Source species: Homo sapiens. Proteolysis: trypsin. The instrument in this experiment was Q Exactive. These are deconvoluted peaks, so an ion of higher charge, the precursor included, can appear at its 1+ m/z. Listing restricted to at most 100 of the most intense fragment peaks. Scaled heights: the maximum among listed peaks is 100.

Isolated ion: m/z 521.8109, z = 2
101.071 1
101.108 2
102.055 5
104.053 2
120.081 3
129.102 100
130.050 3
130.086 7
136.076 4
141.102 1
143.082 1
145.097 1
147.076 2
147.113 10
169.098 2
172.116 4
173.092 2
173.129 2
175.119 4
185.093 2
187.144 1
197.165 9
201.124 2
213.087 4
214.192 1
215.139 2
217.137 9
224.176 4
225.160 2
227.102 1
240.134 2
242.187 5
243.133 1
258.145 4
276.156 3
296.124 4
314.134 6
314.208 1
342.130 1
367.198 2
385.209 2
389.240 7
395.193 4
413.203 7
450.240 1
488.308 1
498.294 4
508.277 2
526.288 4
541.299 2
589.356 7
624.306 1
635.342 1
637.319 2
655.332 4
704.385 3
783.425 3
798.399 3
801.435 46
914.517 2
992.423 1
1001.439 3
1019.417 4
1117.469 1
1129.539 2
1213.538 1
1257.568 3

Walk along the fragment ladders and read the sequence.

The precursor has m/z 521.8109 and charge 2+, which gives a neutral mass of 1041.607 Da.

y ladder as read from the C-terminus, with water plus a proton (19.018) as the base:
y1 147.113: +128.095 = K
y2 276.156: +129.043 = E
y3 389.240: +113.084 = L/I
y4 488.308: +99.068 = V
y5 589.356: +101.048 = T
y6 704.385: +115.029 = D
y7 801.435: +97.050 = P
y8 914.517: +113.082 = L/I
From: last y ion; to: whole peptide (MH+); difference: 128.10 = K

Assigned peptide KIPDTVLEK, theoretical mass 1041.607 Da. The mass differences alone cannot distinguish L from I.

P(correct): 0.99
Labelled peaks: y1 147.11, y2 276.16, y3 389.24, y4 488.31, y5 589.36, y6 704.39, y7 801.44, y8 914.52, b2 242.19, y1-H2O 129.10, y1-NH3 130.09, y2-H2O 258.15, y7-H2O 783.43, b2-H2O 224.18, b2-NH3 225.16, a1 101.11, a2 214.19, internal-PDT-H2O 296.12, internal-PDT 314.13, internal-TVL 314.21, internal-PDTV 413.20, internal-PDTVL 526.29, internal-PDTVLE 655.33, E immonium 102.06